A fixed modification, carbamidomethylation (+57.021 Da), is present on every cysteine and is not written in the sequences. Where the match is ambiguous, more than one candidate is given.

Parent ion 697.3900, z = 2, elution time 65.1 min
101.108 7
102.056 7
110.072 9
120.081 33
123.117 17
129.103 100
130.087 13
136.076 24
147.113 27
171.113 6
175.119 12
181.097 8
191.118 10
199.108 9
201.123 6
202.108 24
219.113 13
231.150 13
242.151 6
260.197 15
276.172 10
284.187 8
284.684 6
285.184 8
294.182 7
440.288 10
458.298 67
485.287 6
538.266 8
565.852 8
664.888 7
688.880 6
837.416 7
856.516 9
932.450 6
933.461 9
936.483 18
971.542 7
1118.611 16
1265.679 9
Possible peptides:
1. KFFDGELVPTLK [99%]
PTMs: none | Chemical formula: C67H104N14O18 | Calculated monoisotopic mass: 1392.7653 Da | Mass error: +0.1 ppm | Cleavages seen: 8 of 11 | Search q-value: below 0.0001 | Source protein: Protein disulfide-isomerase (Pdi3, D7FM90) | Stretches of unproven order: G5-L7, P9-T10
Assigned peaks: y1 at 147.113; y2 at 260.197; y4 at 458.298; y8 at 856.516; y9 at 971.542; y10 at 1118.611; y11 at 1265.679; b2 at 276.172; b4 at 538.266; b7 at 837.416; b8 at 936.483; y1-H2O at 129.103; y1-NH3 at 130.087; y4-H2O at 440.288; a1 at 101.108; precursor-NH3(2+) at 688.880; PT-CO internal at 171.113; PT-H2O internal at 181.097; PT internal at 199.108; E immonium at 102.056; F immonium at 120.081

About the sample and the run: The sample is from Ectocarpus siliculosus. Experimental condition: strain: Ec32; material: histones from isolated nuclei; extract: acid-extracted histones, SDS-PAGE gel band, protease digest. Enzyme used for proteolysis: trypsin. The mass spectrometer used was Q Exactive HF-X, with HCD as the fragmentation method.